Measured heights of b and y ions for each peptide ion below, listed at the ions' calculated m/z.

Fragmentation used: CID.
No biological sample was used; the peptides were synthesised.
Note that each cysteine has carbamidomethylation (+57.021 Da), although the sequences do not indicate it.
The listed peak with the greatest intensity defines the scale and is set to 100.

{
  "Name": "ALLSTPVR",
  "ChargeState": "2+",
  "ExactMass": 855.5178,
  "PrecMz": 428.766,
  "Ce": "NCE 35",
  "peak_list": [[175.119, 1, "y_1"], [185.128, 37, "b_2"], [236.648, 1, "y_4(2+)"], [274.187, 1, "y_2"], [280.164, 1, "y_5(2+)"], [298.213, 31, "b_3"], [336.706, 14, "y_6(2+)"], [371.240, 20, "y_3"], [385.245, 12, "b_4"], [393.248, 2, "y_7(2+)"], [472.288, 20, "y_4"], [486.292, 8, "b_5"], [559.320, 68, "y_5"], [583.345, 1, "b_6"], [672.404, 100, "y_6"], [682.413, 1, "b_7"], [785.488, 1, "y_7"]]
}

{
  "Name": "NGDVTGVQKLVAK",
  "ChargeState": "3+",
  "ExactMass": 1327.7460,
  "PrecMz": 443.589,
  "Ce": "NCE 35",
  "peak_list": [[147.113, 3, "y_1"], [159.113, 1, "y_3(2+)"], [172.072, 14, "b_2"], [218.150, 2, "y_2"], [279.702, 4, "y_5(2+)"], [287.099, 11, "b_3"], [317.218, 9, "y_3"], [343.732, 3, "y_6(2+)"], [386.167, 8, "b_4"], [393.266, 3, "y_7(2+)"], [421.777, 60, "y_8(2+)"], [430.302, 8, "y_4"], [450.233, 2, "b_9(2+)"], [472.300, 75, "y_9(2+)"], [487.215, 2, "b_5"], [506.775, 1, "b_10(2+)"], [521.835, 100, "y_10(2+)"], [544.236, 6, "b_6"], [556.309, 3, "b_11(2+)"], [558.397, 6, "y_5"], [579.348, 78, "y_11(2+)"], [591.828, 2, "b_12(2+)"], [607.859, 78, "y_12(2+)"], [643.305, 6, "b_7"], [686.456, 2, "y_6"], [771.363, 1, "b_8"], [785.524, 1, "y_7"], [842.546, 1, "y_8"], [899.458, 1, "b_9"], [1012.542, 1, "b_10"]]
}

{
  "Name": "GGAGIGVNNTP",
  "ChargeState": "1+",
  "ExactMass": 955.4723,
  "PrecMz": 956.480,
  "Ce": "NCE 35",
  "peak_list": [[356.193, 1, "b_5"], [413.214, 1, "b_6"], [445.204, 3, "y_4"], [512.283, 4, "b_7"], [544.273, 1, "y_5"], [601.294, 4, "y_6"], [626.326, 10, "b_8"], [714.378, 5, "y_7"], [740.369, 12, "b_9"], [771.400, 7, "y_8"], [841.416, 100, "b_10"], [842.437, 8, "y_9"]]
}

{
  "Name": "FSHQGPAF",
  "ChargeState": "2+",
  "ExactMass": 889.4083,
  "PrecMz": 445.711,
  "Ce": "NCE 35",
  "peak_list": [[166.086, 62, "y_1"], [235.108, 3, "b_2"], [237.123, 7, "y_2"], [279.127, 1, "b_5(2+)"], [334.176, 11, "y_3"], [363.172, 35, "b_7(2+)"], [372.167, 29, "b_3"], [372.177, 29, "y_7(2+)"], [391.198, 13, "y_4"], [500.225, 11, "b_4"], [519.256, 11, "y_5"], [557.247, 11, "b_5"], [654.299, 7, "b_6"], [656.315, 5, "y_6"], [725.337, 100, "b_7"], [743.347, 17, "y_7"]]
}